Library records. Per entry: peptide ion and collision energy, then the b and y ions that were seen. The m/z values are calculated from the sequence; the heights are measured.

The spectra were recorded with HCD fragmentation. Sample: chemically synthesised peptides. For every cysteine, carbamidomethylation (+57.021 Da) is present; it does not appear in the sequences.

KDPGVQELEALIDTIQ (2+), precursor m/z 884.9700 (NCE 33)
147.076 100 y(1)
244.129 16 b(2)
260.160 47 y(2)
341.182 2 b(3)
361.208 5 y(3)
398.203 2 b(4)
434.232 2 b(8)²⁺
476.235 6 y(4)
497.272 21 b(5)
498.753 11 b(9)²⁺
534.272 43 b(10)²⁺
589.319 3 y(5)
590.814 33 b(11)²⁺
625.330 14 b(6)
647.356 10 b(12)²⁺
704.870 4 b(13)²⁺
754.373 11 b(7)
755.393 13 b(14)²⁺
867.457 12 b(8)
996.500 13 b(9)
1067.537 31 b(10)
1180.621 40 b(11)
1293.705 10 b(12)
1408.732 3 b(13)

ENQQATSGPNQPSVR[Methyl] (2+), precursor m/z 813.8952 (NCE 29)
189.135 14 y(1)
244.093 4 b(2)
288.203 2 y(2)
372.151 17 b(3)
375.235 3 y(3)
472.288 96 y(4)
500.210 12 b(4)
571.247 18 b(5)
600.346 11 y(5)
672.295 3 b(6)
692.352 4 y(13)²⁺
759.327 3 b(7)
811.442 53 y(7)
868.464 88 y(8)
955.496 90 y(9)
1056.543 100 y(10)
1127.580 68 y(11)
1155.503 3 b(11)
1255.639 27 y(12)

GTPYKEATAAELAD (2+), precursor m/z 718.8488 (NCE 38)
134.045 47 y(1)
159.076 44 b(2)
205.082 100 y(2)
256.129 4 b(3)
318.166 15 y(3)
419.193 5 b(4)
495.748 3 b(10)²⁺
547.287 8 b(5)
676.330 19 b(6)
690.338 29 y(13)²⁺
747.367 20 b(7)
848.415 17 b(8)
919.452 29 b(9)
990.489 35 b(10)
1018.505 4 y(10)
1119.532 66 b(11)
1232.616 3 b(12)

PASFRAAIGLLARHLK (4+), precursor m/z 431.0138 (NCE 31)
147.113 34 y(1)
169.097 12 b(2)
260.197 12 y(2)
280.153 5 b(5)²⁺
284.192 4 y(7)³⁺
351.190 8 b(7)²⁺
369.243 9 y(6)²⁺
403.198 5 b(4)
436.243 4 b(9)²⁺
442.266 4 b(13)³⁺
454.295 10 y(8)²⁺
487.953 12 b(14)³⁺
518.319 54 y(14)³⁺
541.998 100 y(15)³⁺
581.875 5 y(11)²⁺
624.394 20 y(5)
662.896 21 b(13)²⁺
731.425 19 b(14)²⁺
737.478 16 y(6)
871.478 11 b(9)
907.584 8 y(8)

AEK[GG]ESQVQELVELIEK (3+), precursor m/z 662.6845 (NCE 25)
147.113 8 y(1)
201.087 23 b(2)
276.155 15 y(2)
330.153 1 b(5)²⁺
365.721 4 y(6)²⁺
389.239 15 y(3)
394.183 13 b(6)²⁺
422.263 6 y(7)²⁺
443.225 19 b(3)
443.717 23 b(7)²⁺
486.784 2 y(8)²⁺
502.324 18 y(4)
507.746 24 b(8)²⁺
550.814 19 y(9)²⁺
572.267 68 b(4)
600.348 13 y(10)²⁺
628.810 19 b(10)²⁺
631.366 58 y(5)
659.299 7 b(5)
678.344 6 b(11)²⁺
707.893 2 y(12)²⁺
730.435 100 y(6)
742.865 14 b(12)²⁺
772.414 3 y(13)²⁺
787.358 64 b(6)
799.407 6 b(13)²⁺
843.519 67 y(7)
855.949 3 b(14)²⁺
886.427 50 b(7)
893.483 36 y(14)²⁺
958.005 2 y(15)²⁺
972.561 96 y(8)
1014.485 10 b(8)
1100.620 52 y(9)
1143.528 17 b(9)
1199.688 8 y(10)
1256.612 3 b(10)